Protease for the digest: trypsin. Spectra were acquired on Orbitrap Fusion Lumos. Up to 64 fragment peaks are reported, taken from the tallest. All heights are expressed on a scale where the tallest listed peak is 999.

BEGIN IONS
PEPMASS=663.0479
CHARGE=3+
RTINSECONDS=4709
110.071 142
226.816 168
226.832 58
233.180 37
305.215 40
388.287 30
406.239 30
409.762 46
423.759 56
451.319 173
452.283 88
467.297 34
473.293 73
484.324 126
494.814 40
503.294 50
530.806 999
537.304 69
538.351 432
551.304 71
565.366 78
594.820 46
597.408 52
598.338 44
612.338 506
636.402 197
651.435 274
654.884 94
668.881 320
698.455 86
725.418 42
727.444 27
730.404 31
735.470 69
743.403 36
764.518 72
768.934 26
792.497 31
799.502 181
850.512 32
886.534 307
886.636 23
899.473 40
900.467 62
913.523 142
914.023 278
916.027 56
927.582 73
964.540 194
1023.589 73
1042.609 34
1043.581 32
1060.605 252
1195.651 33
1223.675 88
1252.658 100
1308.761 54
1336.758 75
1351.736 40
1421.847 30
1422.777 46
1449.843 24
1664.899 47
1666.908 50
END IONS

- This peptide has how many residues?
  Length: 16 residues.

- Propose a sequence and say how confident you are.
  [+304.2071]-FLAVGGDHSTTLPVLR
Estimated probability: 99%

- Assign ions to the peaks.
  484.324: y4, 597.408: y5, 698.455: y6, 799.502: y7, 886.534: y8, 1023.589: y9, 1195.651: y11, 1252.658: y12, 1351.736: y13, 1422.777: y14, 452.283: b1, 565.366: b2, 636.402: b3, 735.470: b4, 792.497: b5, 964.540: b7, 551.304: b8^2+, 594.820: b9^2+, 467.297: y4-NH3, 503.294: y9-H2O^2+, 743.403: b12-H2O^2+, 110.071: imm H, 305.215: tag ion
Likely interfering peptide: [+304.2071]-RAQSVVDYLISK[+304.2071] [z=3] - 451.319: y1, 538.351: y2, 651.435: y3, 764.518: y4, 927.582: y5, 1042.609: y6, 1060.605: b7, 1223.675: b8, 1336.758: b9, 1449.843: b10